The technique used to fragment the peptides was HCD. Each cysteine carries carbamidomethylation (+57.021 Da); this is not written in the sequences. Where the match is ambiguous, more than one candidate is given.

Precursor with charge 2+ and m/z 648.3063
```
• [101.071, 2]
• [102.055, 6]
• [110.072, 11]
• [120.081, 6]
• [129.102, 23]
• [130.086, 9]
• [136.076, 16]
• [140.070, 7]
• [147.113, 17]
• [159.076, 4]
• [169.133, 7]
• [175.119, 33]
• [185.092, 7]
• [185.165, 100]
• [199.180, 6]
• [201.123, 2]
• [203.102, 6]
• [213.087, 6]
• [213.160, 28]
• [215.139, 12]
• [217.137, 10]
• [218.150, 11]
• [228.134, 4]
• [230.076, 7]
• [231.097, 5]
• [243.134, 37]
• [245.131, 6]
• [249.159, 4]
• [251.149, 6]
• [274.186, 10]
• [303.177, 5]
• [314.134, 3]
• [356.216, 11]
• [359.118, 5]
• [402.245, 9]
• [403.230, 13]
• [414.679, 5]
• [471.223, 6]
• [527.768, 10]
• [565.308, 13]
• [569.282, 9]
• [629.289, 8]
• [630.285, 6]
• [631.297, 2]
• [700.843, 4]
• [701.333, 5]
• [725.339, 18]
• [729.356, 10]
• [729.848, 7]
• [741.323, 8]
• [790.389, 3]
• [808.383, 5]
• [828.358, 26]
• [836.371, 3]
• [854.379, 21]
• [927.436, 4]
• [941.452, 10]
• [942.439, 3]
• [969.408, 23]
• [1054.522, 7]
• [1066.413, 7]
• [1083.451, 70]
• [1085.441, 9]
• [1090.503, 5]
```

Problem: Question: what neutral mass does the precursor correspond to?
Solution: The expression (m/z − 1.00728) × 2 evaluates to 1294.598 Da.

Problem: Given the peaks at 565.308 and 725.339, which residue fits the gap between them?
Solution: Here the gap is 160.031, a match for cysteine (C) with carbamidomethylation with its residue mass of 160.031.

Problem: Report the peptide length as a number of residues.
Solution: 10 residues long.

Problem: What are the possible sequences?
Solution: VINDECYQVR
Conf.: 99%

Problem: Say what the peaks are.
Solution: [(185.165, "a2"), (1083.451, "y8"), (175.119, "y1"), (213.160, "b2"), (969.408, "y7"), (854.379, "y6"), (725.339, "y5"), (136.076, "immonium Y"), (565.308, "y4"), (274.186, "y2"), (402.245, "y3"), (230.076, "internal ND"), (102.055, "immonium E"), (359.118, "internal NDE"), (228.134, "internal IN"), (836.371, "y6-H2O"), (101.071, "immonium Q")]

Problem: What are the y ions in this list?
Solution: y1, y2, y3, y4, y5, y6, y7 and y8.

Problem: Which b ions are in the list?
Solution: b2.

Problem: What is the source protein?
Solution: Sister chromatid cohesion protein PDS5 homolog A (PDS5A, Q29RF7), residues 920 to 929.

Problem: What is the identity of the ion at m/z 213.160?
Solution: The peak at m/z 213.160 belongs to b2, i.e. the first 2 residues (VI), charge 1+.